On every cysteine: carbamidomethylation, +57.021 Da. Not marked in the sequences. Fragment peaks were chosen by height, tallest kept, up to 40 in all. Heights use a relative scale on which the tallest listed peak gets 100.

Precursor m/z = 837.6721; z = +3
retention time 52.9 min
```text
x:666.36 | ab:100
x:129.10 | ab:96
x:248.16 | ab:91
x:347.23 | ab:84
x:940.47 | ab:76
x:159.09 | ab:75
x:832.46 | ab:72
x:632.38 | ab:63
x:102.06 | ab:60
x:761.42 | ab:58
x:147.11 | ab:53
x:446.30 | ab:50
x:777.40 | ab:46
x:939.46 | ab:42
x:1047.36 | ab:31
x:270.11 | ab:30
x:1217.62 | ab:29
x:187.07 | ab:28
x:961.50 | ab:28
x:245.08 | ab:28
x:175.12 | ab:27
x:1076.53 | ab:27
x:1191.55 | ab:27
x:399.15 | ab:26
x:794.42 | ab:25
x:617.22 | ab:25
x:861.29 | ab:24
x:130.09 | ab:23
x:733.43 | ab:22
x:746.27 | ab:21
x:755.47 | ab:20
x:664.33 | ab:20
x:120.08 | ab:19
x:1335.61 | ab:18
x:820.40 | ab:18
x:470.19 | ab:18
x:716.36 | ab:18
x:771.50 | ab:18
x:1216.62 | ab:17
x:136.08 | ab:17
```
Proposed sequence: GPDEAM[Oxidation]EDGEEGSDDEAEWVVTK
P(correct): 99%
Competing matches: none
PTMs: oxidation on M6
Elemental formula: C102H151N25O47S
Matched intensity: 67%
Backbone bonds with an ion: 18 of 22
Source protein: EH domain-containing protein 2 (EHD2, Q9NZN4)
Position in protein: 426-448
Neutral mass: 2509.994 Da
Order taken from the database: G1-D3, G9-E10, G12-S13
Annotated peaks: y1 at 147.11, y2 at 248.16, y3 at 347.23, y4 at 446.30, y5 at 632.38, y6 at 761.42, y7 at 832.46, y8 at 961.50, y9 at 1076.53, y10 at 1191.55, y12 at 1335.61, b3 at 270.11, b4 at 399.15, b5 at 470.19, b6 at 617.22, b7 at 746.27, b8 at 861.29, b10 at 1047.36, y1-H2O at 129.10, y1-NH3 at 130.09, internal GE at 187.07, internal DE at 245.08, immonium E at 102.06, immonium W at 159.09

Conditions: The sample was obtained from Homo sapiens. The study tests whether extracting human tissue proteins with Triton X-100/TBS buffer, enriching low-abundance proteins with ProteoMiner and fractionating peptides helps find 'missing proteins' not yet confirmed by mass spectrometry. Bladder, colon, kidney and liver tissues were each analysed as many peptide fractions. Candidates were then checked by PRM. Recorded for this sample: material: bladder tissue; method: LC-MS/MS, Q Exactive HF. Cleavage enzyme: trypsin. Fragmentation: HCD.